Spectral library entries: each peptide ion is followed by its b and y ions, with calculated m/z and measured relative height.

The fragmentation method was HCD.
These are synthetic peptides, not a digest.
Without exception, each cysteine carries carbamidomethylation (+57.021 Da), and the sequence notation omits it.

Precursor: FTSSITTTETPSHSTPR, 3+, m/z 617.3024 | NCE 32
175.119	6	y(1)+
249.123	21	b(2)+
272.172	7	y(2)+
391.201	23	y(7)++
441.725	21	y(8)++
460.251	15	y(4)+
556.770	19	y(10)++
597.310	12	y(5)+
607.294	23	y(11)++
657.818	42	y(12)++
684.342	6	y(6)+
714.360	6	y(13)++
757.876	4	y(14)++
781.395	100	y(7)+
801.392	20	y(15)++
882.443	48	y(8)+
1011.485	27	y(9)+
1112.533	34	y(10)+
1213.581	26	y(11)+
1314.628	21	y(12)+

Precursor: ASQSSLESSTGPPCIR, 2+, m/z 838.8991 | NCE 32
159.076	5	b(2)+
175.119	15	y(1)+
287.135	6	b(3)+
288.203	4	y(2)+
374.167	8	b(4)+
448.234	3	y(3)+
461.199	3	b(5)+
545.286	9	y(4)+
574.283	4	b(6)+
642.339	57	y(5)+
699.361	62	y(6)+
703.326	3	b(7)+
800.408	39	y(7)+
803.380	3	y(15)++
887.440	44	y(8)+
974.472	100	y(9)+
1103.515	100	y(10)+
1216.599	47	y(11)+
1303.631	41	y(12)+
1390.663	44	y(13)+

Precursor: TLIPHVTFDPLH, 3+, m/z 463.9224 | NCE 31
156.077	100	y(1)+
215.139	52	b(2)+
269.161	5	y(2)+
281.671	3	b(5)++
366.214	52	y(3)+
425.276	5	b(4)+
481.241	7	y(4)+
483.246	53	y(8)++
531.772	73	y(9)++
562.335	5	b(5)+
588.314	16	y(10)++
628.309	7	y(5)+
644.856	2	y(11)++
729.357	30	y(6)+
828.425	27	y(7)+
965.484	8	y(8)+
1024.546	3	b(9)+
1062.537	3	y(9)+

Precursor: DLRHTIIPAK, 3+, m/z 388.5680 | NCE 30
147.113	40	y(1)+
158.105	5	y(3)++
218.150	22	y(2)+
229.118	4	b(2)+
261.643	13	b(4)++
312.167	41	b(5)++
315.203	100	y(3)+
368.709	28	b(6)++
385.219	19	b(3)+
425.251	22	b(7)++
428.287	30	y(4)+
468.293	4	y(8)++
473.777	5	b(8)++
522.278	26	b(4)+
541.371	4	y(5)+
623.326	25	b(5)+
736.410	31	b(6)+
849.494	19	b(7)+

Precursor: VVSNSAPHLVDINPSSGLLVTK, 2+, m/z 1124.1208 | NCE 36
147.113	45	y(1)+
199.144	41	b(2)+
248.160	100	y(2)+
347.229	35	y(3)+
460.313	29	y(4)+
630.419	31	y(6)+
792.400	34	b(8)+
901.535	46	y(9)+
905.484	40	b(9)+
1004.552	35	b(10)+
1015.578	25	y(10)+
1074.587	16	y(21)++
1119.579	42	b(11)+
1232.663	68	b(12)+
1342.758	17	y(13)+
1346.706	96	b(13)+

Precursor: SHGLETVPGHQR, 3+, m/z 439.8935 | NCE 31
175.119	10	y(1)+
220.622	10	y(3)++
225.098	22	b(2)+
249.133	3	y(4)++
282.120	10	b(3)+
297.659	50	y(5)++
303.178	7	y(2)+
313.151	3	b(6)++
395.204	8	b(4)+
440.236	41	y(3)+
497.258	27	y(4)+
524.246	15	b(5)+
594.311	100	y(5)+
625.294	23	b(6)+
693.379	2	y(6)+
724.362	3	b(7)+
794.427	2	y(7)+

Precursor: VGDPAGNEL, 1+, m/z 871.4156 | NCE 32
132.102	2	y(1)+
157.097	2	b(2)+
261.145	5	y(2)+
272.124	33	b(3)+
369.177	21	b(4)+
375.187	4	y(3)+
432.209	5	y(4)+
440.214	41	b(5)+
497.235	32	b(6)+
503.246	4	y(5)+
600.299	100	y(6)+
611.278	27	b(7)+
715.326	7	y(7)+
740.321	29	b(8)+

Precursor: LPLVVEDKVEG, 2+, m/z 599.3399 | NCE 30
205.082	9	y(2)+
211.144	100	b(2)+
304.150	5	y(3)+
324.228	45	b(3)+
423.297	30	b(4)+
432.245	9	y(4)+
447.768	1	b(8)++
494.271	2	y(9)++
497.303	4	b(9)++
522.365	11	b(5)+
542.798	93	y(10)++
547.272	15	y(5)+
561.824	10	b(10)++
651.408	5	b(6)+
676.315	25	y(6)+
766.435	8	b(7)+
775.383	65	y(7)+
874.452	45	y(8)+
894.529	10	b(8)+
987.536	28	y(9)+
993.598	10	b(9)+
1084.589	8	y(10)+

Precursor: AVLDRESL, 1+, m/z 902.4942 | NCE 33
171.113	24	b(2)+
284.197	10	b(3)+
399.224	8	b(4)+
504.278	100	y(4)+
555.325	32	b(5)+
619.305	16	y(5)+
684.367	22	b(6)+
771.400	14	b(7)+

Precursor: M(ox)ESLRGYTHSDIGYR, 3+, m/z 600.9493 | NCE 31
175.119	18	y(1)+
277.085	7	b(2)+
395.204	18	y(3)+
424.206	36	y(7)++
474.730	7	y(8)++
508.288	54	y(4)+
546.251	14	b(9)++
584.773	4	y(10)++
589.767	11	b(10)++
623.315	36	y(5)+
647.280	25	b(11)++
690.324	4	b(6)+
710.347	100	y(6)+
719.365	7	y(12)++
732.333	7	b(13)++
762.881	36	y(13)++
827.403	21	y(14)++
847.406	14	y(7)+
853.387	11	b(7)+
948.453	4	y(8)+
954.435	29	b(8)+

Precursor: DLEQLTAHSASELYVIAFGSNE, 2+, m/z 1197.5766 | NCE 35
148.060	16	y(1)+
229.118	44	b(2)+
262.103	100	y(2)+
349.135	31	y(3)+
358.161	37	b(3)+
406.157	51	y(4)+
486.219	29	b(4)+
553.225	79	y(5)+
577.278	22	b(11)++
599.304	23	b(5)+
624.262	47	y(6)+
641.799	77	b(12)++
698.341	69	b(13)++
700.351	17	b(6)+
737.346	14	y(7)+
771.388	22	b(7)+
779.873	32	b(14)++
829.407	14	b(15)++
908.447	55	b(8)+
995.479	43	b(9)+
1066.516	44	b(10)+
1153.548	21	b(11)+
1282.591	79	b(12)+
1395.675	50	b(13)+
1558.738	4	b(14)+
1657.807	4	b(15)+

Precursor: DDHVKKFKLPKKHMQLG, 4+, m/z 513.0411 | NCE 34
189.123	78	y(2)+
231.061	13	b(2)+
298.145	3	b(5)++
317.182	4	y(3)+
362.193	25	b(6)++
368.120	100	b(3)+
371.213	2	b(9)+++
403.564	3	b(10)+++
435.727	16	b(7)++
446.263	11	b(11)+++
448.222	2	y(4)+
467.188	46	b(4)+
469.766	15	y(8)++
485.627	6	y(12)+++
488.961	10	b(12)+++
499.775	35	b(8)++
526.308	5	y(9)++
528.325	4	y(13)+++
534.647	13	b(13)+++
556.317	76	b(9)++
561.348	10	y(14)+++
578.328	27	b(14)+++
585.281	6	y(5)+
590.355	20	y(10)++
595.283	9	b(5)+
607.034	14	y(15)+++
621.014	55	b(15)+++
658.708	13	b(16)+++
663.889	10	y(11)++
668.890	5	b(11)++
713.376	7	y(6)+
723.378	6	b(6)+
727.937	8	y(12)++
732.938	4	b(12)++
870.447	4	b(7)+
938.524	9	y(8)+
998.542	3	b(8)+
1111.626	3	b(9)+

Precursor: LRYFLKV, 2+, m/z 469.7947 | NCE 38
118.086	70	y(1)+
246.181	21	y(2)+
270.192	28	b(2)+
433.256	25	b(3)+
580.324	100	b(4)+
693.408	62	b(5)+
821.503	17	b(6)+